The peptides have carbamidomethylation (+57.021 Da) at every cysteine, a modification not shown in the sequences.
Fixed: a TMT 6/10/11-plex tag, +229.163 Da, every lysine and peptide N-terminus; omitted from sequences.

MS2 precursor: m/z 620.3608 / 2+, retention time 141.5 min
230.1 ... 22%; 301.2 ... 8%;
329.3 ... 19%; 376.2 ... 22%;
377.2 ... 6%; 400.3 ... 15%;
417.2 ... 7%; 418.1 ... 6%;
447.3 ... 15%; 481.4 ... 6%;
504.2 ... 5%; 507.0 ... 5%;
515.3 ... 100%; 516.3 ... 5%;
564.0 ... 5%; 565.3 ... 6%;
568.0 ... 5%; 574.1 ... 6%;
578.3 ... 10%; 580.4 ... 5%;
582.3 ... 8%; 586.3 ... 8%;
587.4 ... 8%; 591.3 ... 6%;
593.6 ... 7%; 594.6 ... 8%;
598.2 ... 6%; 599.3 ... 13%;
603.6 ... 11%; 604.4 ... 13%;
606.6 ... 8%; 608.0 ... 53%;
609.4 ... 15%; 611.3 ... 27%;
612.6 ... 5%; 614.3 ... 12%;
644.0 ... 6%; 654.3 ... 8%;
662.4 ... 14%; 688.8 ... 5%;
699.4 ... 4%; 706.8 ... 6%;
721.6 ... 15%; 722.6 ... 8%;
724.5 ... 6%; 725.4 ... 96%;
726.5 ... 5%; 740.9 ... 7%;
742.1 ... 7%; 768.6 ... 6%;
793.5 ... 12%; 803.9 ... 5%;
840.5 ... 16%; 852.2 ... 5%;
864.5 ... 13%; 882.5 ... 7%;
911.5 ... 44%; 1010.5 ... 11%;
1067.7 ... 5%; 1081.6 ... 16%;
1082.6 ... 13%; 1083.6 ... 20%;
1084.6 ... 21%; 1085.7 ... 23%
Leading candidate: VADFMAK (0.99)
PTMs: only the fixed ones | Calculated mass: 1238.7099 Da | Error: -2.3 ppm | Share of listed intensity explained: 48% | Bond coverage: 6 of 6 | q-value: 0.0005 | Measured neutral mass: 1238.707 Da
Fragment annotation: 301.2: a1, 329.3: b1, 376.2: y1, 377.2: y1 isotope, 400.3: b2, 447.3: y2, 515.3: b3, 516.3: b3 isotope, 578.3: y3, 611.3: precursor-H2O(2+), 662.4: b4, 725.4: y4, 726.5: y4 isotope, 793.5: b5, 840.5: y5, 864.5: b6, 911.5: y6

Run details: Origin (species): Rattus norvegicus. Experimental condition: strain: Han Wistar (RjHan:WI); time: 12 weeks on diet; diet: CDAA and CSAA animals mixed in one TMT plex. Protease used: trypsin. Fragmentation was carried out by CID, with Orbitrap Fusion Lumos as the instrument. The fragment scans are low resolution (about ±0.5 m/z).